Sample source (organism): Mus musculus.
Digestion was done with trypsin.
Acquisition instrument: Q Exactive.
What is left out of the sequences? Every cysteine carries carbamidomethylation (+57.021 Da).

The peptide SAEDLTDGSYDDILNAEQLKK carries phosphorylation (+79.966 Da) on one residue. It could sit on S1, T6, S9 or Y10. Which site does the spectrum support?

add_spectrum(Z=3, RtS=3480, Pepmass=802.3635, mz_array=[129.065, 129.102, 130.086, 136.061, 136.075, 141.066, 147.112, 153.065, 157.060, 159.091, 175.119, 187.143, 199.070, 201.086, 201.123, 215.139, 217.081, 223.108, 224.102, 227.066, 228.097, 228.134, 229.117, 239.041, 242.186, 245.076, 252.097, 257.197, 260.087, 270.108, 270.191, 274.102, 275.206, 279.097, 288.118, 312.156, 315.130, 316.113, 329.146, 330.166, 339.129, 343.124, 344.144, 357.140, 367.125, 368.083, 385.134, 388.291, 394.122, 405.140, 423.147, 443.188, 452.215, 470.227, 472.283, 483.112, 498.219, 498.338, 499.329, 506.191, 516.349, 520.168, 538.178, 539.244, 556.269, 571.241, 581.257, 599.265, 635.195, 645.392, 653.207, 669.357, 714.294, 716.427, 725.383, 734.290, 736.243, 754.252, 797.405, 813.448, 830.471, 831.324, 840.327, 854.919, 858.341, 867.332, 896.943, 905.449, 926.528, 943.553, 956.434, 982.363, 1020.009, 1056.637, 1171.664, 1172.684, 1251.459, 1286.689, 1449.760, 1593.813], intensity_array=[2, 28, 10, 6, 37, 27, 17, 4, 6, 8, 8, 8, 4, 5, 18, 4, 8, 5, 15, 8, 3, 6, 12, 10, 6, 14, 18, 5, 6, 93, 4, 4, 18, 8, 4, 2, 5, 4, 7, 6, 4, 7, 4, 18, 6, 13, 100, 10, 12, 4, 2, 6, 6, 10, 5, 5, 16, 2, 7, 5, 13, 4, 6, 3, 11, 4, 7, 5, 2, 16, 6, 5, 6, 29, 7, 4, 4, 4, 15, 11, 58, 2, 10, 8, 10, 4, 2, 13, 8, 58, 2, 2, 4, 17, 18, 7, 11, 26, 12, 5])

So it is S1: S[+79.9663]AEDLTDGSYDDILNAEQLKK. S1 fits b2 at 239.041, b3 at 368.083 and y16++ at 905.449; the alternative, T6, fails to. What is seen for b3 at 368.083, y14++ at 797.405 and y16++ at 905.449 fits S1 and does not fit S9. b3 at 368.083, y14++ at 797.405 and y16++ at 905.449 will fit S1 but will not fit Y10.

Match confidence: 99%
Labelled peaks: 129.102 y1-H2O, 130.086 y1-NH3, 136.075 imm(Y), 141.066 b2-H3PO4, 147.112 y1, 187.143 int(LT-CO), 199.070 int(TD-H2O), 201.086 int(AE), 201.123 int(DL-CO), 215.139 int(LT), 217.081 int(TD), 227.066 int(ED-H2O), 228.134 int(LN), 229.117 int(DL), 239.041 b2, 242.186 int(LK), 245.076 int(ED), 257.197 y2-H2O, 260.087 int(DGS), 270.108 b3-H3PO4, 274.102 int(TDG), 275.206 y2, 279.097 int(YD), 312.156 int(DLT-H2O), 315.130 int(NAE), 316.113 int(AED), 329.146 int(AEQ), 330.166 int(DLT), 344.144 int(DDI), 368.083 b3, 385.134 b4-H3PO4, 388.291 y3, 394.122 int(YDD), 423.147 int(DGSY), 443.188 int(NAEQ), 472.283 y8++, 483.112 b4, 498.219 b5-H3PO4, 498.338 y4-H2O, 499.329 y4-NH3, 516.349 y4, 599.265 b6-H3PO4, 645.392 y5, 714.294 b7-H3PO4, 716.427 y6, 725.383 y12++, 797.405 y14++, 813.448 y7-NH3, 830.471 y7, 854.919 y15++, 858.341 b9-H3PO4, 905.449 y16++, 926.528 y8-NH3, 943.553 y8, 1056.637 y9, 1171.664 y10, 1251.459 b12-H3PO4, 1286.689 y11, 1449.760 y12, 1593.813 y14